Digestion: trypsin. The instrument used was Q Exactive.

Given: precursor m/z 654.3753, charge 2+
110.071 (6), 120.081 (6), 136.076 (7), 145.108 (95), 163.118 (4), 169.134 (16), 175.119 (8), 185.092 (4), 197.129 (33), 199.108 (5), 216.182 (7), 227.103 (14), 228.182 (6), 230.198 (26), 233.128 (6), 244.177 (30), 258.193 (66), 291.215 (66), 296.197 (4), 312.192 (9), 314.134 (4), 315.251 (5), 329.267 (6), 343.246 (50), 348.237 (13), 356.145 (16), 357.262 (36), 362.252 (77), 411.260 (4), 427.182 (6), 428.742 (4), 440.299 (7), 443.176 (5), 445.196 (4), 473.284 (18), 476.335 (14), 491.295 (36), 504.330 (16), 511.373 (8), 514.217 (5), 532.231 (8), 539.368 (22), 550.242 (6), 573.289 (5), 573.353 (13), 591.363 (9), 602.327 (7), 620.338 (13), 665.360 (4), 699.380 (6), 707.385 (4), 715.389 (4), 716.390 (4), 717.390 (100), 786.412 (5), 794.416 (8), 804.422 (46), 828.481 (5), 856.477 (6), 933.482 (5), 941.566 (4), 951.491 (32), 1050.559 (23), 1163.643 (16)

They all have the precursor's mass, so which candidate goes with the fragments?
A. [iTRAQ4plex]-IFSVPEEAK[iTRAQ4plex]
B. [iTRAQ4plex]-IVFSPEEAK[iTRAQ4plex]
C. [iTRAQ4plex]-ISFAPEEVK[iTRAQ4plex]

B, that is, [iTRAQ4plex]-IVFSPEEAK[iTRAQ4plex]. Per candidate, the matched b and y ions number 8 for A, 12 for B and 3 for C.

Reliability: 99%
Matched peaks:
120.081	immonium F
145.108	cleaved tag
185.092	int(SP)
199.108	int(PE-CO)
227.103	int(PE)
230.198	a(1)
258.193	b(1)
291.215	y(1)
314.134	int(SPE)
329.267	a(2)
356.145	int(PEE)
357.262	b(2)
362.252	y(2)
427.182	int(PEEA)
443.176	int(SPEE)
473.284	y(3)-H2O
476.335	a(3)
491.295	y(3)
504.330	b(3)
573.353	b(4)-H2O
591.363	b(4)
602.327	y(4)-H2O
620.338	y(4)
699.380	y(5)-H2O
717.390	y(5)
786.412	y(6)-H2O
804.422	y(6)
933.482	y(7)-H2O
951.491	y(7)
1050.559	y(8)